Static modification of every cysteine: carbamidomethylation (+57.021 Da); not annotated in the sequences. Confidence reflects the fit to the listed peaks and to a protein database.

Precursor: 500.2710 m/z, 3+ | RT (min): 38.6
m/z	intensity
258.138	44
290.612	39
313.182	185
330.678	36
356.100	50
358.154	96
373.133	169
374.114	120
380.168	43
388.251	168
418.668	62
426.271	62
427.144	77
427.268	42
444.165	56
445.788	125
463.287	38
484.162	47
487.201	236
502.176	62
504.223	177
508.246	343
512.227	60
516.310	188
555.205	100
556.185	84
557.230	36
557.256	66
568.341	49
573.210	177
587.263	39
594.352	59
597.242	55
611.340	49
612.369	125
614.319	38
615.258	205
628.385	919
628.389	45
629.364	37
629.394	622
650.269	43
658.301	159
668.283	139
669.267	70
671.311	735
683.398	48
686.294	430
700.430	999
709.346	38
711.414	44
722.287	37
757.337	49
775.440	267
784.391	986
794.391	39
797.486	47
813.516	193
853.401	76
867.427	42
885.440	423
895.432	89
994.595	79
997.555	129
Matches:
#1 IEDEQALALQLQK, very high, 99%
Modifications: none
Calculated monoisotopic mass: 1497.8039 Da
Mass error: -8.5 ppm
Matched intensity: 41%
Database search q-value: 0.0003
Protein: Myosin-6 (Myh6, Q02566)
Residues: 1096-1108
Organism: Mus musculus
Neutral mass: 1497.791 Da
Order not fixed by the main ion series: I1-E4, L11-K13
Assignments:
| m/z | ion |
|---|---|
| 388.251 | y3 |
| 516.310 | y4 |
| 629.394 | y5 |
| 700.430 | y6 |
| 813.516 | y7 |
| 487.201 | b4 |
| 615.258 | b5 |
| 686.294 | b6 |
| 612.369 | y5-NH3 |
| 683.398 | y6-NH3 |
| 597.242 | b5-H2O |
| 668.283 | b6-H2O |
| 669.267 | b6-NH3 |
| 587.263 | a5 |
| 658.301 | a6 |
| 313.182 | internal QAL |
| 373.133 | internal DEQ |
| 374.114 | internal EDE |
| 426.271 | internal LALQ |
| 502.176 | internal EDEQ |
Another precursor seems to contribute: LTLYFEGR, charge 2, m/z 499.77; its peaks: y4 508.246, y5 671.311, y6 784.391, y7 885.440

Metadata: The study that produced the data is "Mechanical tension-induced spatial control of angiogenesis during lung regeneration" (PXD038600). Sample organism: Mus musculus. Experimental condition: strain: C57BL/6; material: lung; extract: extracellular matrix. Proteins were cut into peptides with trypsin. Instrument: Q Exactive HF.